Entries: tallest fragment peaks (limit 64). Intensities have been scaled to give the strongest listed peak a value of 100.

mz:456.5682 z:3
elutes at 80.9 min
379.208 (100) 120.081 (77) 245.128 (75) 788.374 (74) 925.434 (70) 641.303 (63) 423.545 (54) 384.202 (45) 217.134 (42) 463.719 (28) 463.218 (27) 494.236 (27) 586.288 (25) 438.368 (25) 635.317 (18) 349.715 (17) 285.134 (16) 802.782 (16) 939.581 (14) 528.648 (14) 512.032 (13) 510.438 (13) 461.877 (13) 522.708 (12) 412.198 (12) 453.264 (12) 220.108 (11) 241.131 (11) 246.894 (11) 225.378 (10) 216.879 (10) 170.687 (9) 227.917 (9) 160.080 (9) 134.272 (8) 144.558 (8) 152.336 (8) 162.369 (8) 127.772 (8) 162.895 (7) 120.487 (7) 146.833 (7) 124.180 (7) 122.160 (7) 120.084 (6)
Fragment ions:
379.21,y3 +GFR
494.24,y4 +D
641.30,y5 +F
788.37,y6 +F
925.43,y7 +H
463.22,y7++
586.29,y9++ +FV
423.55,y10+++ +P
217.13,int PF-CO
245.13,int PF
285.13,int HF
384.20,int FVH
120.08,F immonium
463.72,y7++ 13C
Call: VPFVHFFDGFR
Estimated probability: 99%
Modified residues: none; Elemental formula: C69H90N16O14; Precursor mass error: +0.4 ppm; Backbone bonds with an ion: 7 of 10; Source protein: Pyruvate-flavodoxin oxidoreductase (THSYN_04340, A0A2K8U3Z8); Position in protein: 167-177; Taxon: Candidatus Thiodictyon; Observed mass: 1366.683 Da

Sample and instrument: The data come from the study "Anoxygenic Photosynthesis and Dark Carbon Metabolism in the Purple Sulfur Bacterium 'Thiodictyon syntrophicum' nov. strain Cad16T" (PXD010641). The sample was sourced from Candidatus Thiodictyon syntrophicum str. Cad16. The sample: strain: Cad16T; genome: GCA_002813775.1; material: cells from in situ dialysis bag culture; medium: autotrophic Pfennig's medium II; setting: Lake Cadagno chemocline, in situ. Digestion protease: trypsin. MS instrument: Q Exactive | fragmentation: HCD.